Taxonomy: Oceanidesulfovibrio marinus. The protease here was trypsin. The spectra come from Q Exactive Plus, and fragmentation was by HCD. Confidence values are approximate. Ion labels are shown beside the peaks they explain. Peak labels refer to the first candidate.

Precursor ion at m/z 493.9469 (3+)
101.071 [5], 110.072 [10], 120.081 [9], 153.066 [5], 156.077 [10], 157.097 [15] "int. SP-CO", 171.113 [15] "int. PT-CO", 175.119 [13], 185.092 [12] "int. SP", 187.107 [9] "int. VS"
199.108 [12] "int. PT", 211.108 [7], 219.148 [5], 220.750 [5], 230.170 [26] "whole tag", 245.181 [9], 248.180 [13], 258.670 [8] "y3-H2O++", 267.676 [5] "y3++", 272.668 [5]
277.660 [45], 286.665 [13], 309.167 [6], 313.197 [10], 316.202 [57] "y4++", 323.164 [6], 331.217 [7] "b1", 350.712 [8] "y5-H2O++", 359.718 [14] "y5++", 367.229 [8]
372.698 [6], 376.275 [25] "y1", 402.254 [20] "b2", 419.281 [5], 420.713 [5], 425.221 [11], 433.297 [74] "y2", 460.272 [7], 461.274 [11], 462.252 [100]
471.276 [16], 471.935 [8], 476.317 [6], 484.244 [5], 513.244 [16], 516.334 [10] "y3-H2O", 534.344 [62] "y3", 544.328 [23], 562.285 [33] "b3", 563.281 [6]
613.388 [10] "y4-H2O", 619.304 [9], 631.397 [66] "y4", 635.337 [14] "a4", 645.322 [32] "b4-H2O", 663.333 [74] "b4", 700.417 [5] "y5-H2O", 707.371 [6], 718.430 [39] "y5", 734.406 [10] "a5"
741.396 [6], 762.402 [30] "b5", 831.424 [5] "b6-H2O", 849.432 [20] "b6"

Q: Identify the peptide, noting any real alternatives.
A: [TMT6plex]-TAC[Carbamidomethyl]TVSPTGK[TMT6plex]
Estimated probability: 0.99
Competing matches: -

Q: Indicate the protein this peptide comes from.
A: Type I-E CRISPR-associated protein Cas7/Cse4/CasC (cas7e, A0ABX6ND85), residues 294 to 303.